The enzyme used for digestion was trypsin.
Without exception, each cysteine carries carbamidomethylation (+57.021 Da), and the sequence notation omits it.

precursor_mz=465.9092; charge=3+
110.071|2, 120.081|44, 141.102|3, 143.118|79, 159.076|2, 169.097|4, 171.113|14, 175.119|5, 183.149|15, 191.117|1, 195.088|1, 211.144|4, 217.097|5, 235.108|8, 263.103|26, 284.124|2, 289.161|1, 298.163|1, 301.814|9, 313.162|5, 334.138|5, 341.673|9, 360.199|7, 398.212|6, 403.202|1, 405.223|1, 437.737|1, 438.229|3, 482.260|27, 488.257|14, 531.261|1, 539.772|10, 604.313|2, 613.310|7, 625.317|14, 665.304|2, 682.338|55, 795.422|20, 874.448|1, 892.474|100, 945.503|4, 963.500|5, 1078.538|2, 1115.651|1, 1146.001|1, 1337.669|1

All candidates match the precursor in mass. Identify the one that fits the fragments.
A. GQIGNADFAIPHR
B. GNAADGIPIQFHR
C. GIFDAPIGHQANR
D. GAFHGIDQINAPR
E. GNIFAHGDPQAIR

GIFDAPIGHQANR, choice C. In terms of matched b and y ions, the counts are 1 for A, 1 for B, 16 for C, 1 for D and 1 for E.

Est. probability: 99%
Explained peaks: 175.119 is y(1) | 289.161 is y(2) | 360.199 is y(3) | 488.257 is y(4) | 625.317 is y(5) | 313.162 is y(5)^2 | 682.338 is y(6) | 341.673 is y(6)^2 | 795.422 is y(7) | 398.212 is y(7)^2 | 892.474 is y(8) | 482.260 is y(9)^2 | 1078.538 is y(10) | 539.772 is y(10)^2 | 613.310 is y(11)^2 | 171.113 is b(2) | 438.229 is y(8)-NH3^2 | 531.261 is y(10)-NH3^2 | 143.118 is a(2) | 141.102 is internal AP-CO | 169.097 is internal AP | 183.149 is internal PI-CO | 195.088 is internal GH | 211.144 is internal PI | 235.108 is internal FD-CO | 263.103 is internal FD | 284.124 is internal DAP | 334.138 is internal FDA | 405.223 is internal PIGH | 110.071 is imm. H | 120.081 is imm. F